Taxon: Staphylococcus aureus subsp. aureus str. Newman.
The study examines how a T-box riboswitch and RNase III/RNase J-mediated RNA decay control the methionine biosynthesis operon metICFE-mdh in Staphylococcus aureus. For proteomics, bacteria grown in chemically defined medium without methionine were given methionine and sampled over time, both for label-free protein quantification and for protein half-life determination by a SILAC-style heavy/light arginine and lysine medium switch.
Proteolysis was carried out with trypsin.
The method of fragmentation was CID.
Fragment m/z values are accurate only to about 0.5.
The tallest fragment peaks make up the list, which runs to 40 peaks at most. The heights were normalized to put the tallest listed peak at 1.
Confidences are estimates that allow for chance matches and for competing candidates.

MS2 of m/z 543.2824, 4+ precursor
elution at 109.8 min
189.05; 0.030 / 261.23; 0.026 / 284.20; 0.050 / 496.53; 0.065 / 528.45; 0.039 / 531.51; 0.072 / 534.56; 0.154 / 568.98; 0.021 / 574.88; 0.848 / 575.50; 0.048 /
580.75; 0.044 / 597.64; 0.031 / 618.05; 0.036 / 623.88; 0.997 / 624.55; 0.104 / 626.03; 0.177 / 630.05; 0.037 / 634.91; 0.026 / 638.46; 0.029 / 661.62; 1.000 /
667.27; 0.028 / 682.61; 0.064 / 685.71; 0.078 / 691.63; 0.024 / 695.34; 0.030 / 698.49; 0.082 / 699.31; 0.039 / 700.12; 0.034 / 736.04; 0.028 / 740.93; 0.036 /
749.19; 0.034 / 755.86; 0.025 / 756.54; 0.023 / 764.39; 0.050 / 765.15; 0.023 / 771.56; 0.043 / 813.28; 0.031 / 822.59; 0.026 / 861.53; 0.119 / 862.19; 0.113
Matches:
- STIFPNFIGHTFAVYDGRK (confidence 0.99)
Modifications: none
Theoretical neutral mass: 2169.1007 Da
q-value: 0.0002
Species: Staphylococcus aureus
Neutral mass: 2169.100 Da
Annotated peaks: 661.62 (y17+++), 623.88 (y16+++), 574.88 (y15+++), 626.03 (y11++), 861.53 (y15++), 284.20 (b3-H2O), 189.05 (b2), 638.46 (y5), 755.86 (y13++)